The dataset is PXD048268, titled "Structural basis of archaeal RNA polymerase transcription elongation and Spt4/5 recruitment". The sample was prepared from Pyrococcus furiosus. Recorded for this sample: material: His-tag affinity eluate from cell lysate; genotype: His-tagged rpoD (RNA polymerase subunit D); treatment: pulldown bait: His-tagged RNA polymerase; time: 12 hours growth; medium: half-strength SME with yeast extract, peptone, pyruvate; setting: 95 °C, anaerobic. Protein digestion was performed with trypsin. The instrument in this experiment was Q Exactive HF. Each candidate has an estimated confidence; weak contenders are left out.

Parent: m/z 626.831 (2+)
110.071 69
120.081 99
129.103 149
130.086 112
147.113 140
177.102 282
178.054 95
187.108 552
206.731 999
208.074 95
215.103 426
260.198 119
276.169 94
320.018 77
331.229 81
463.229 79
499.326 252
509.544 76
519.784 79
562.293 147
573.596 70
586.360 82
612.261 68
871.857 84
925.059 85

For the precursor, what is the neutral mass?
1251.647 Da, where the mass equals 2 times (m/z − 1.00728).

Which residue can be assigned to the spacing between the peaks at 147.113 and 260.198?
The observed gap, 113.085, agrees with the residue mass of leucine or isoleucine (L/I), 113.084.

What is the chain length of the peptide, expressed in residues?
12 amino acid residues.

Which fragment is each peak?
110.071 = immonium H, 129.103 = y1-H2O, 130.086 = y1-NH3, 147.113 = y1, 187.108 = a2, 215.103 = b2, 260.198 = y2, 499.326 = y5, 519.784 = y10^2+, 586.360 = y6

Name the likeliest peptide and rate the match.
1) DVVESHSPAALK (99%)

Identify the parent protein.
DUF835 domain-containing protein (PFDSM3638_00755, A0A5C0XT29), residues 155 to 166.

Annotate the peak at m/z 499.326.
The identity of the m/z 499.326 peak is y5: the last 5 residues (PAALK), charge 1+.